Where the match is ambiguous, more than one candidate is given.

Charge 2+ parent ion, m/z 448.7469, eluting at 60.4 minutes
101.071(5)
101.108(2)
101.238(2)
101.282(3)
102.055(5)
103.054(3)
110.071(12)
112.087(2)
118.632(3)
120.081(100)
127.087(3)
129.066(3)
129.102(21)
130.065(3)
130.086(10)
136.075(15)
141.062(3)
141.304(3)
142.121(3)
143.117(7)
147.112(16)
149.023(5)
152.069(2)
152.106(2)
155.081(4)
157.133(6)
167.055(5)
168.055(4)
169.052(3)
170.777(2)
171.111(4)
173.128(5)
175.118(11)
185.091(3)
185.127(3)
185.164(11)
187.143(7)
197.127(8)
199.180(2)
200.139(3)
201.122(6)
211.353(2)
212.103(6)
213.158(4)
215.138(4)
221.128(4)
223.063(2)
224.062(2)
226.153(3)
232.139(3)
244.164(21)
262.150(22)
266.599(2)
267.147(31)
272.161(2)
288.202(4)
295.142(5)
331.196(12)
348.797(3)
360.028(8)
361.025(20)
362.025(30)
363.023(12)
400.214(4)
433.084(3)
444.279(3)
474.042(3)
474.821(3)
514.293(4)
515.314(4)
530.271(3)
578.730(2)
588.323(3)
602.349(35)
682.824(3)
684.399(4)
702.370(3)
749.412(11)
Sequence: FFSALSPK (prob. 99%)
Modified residues: none | Chemical formula: C44H65N9O11 | Calculated monoisotopic mass: 895.4804 Da | Precursor error: -1.2 ppm | Matched intensity: 49% | Bonds covered: 7 of 7 | Organism: Marchantia polymorpha | Order taken from the database: none
Peaks accounted for:
- 101.108: imm. K
- 120.081: imm. F
- 129.102: y1-H2O
- 130.086: y1-NH3
- 147.112: y1
- 157.133: internal AL-CO
- 173.128: internal LS-CO
- 185.091: internal SP
- 185.127: internal AL
- 201.122: internal LS
- 226.153: y2-H2O
- 244.164: y2
- 267.147: a2
- 272.161: internal SAL
- 295.142: b2
- 331.196: y3
- 444.279: y4
- 515.314: y5
- 602.349: y6
- 749.412: y7

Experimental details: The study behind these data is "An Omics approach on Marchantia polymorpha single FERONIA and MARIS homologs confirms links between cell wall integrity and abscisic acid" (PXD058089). The sample was taken from Marchantia polymorpha. Experimental condition: run type: fraction series; material: thallus with rhizoids; pooled conditions: Tak-1, Tak-2, Mpfer-1, Mpmri-1; extract: strong cation exchange fractionation; fraction: SCX fraction 8. Proteins were cut into peptides with trypsin. For these measurements the instrument was Q Exactive Plus and fragmentation was done by HCD.